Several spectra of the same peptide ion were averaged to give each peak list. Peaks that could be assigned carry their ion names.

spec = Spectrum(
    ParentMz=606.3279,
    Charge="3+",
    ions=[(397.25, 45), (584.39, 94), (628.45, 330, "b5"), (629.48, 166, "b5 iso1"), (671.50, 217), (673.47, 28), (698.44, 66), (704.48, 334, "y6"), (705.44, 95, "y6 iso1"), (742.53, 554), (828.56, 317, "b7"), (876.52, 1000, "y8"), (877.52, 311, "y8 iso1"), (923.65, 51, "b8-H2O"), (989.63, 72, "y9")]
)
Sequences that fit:
  LTHYLLSIGDLEDLSK	highly likely
PTMs: none | Bonds covered: 4 of 15

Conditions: The specimen is from Zea mays. Method used for fragmentation: HCD. Low-resolution MS/MS; allow 0.5 m/z on fragment masses.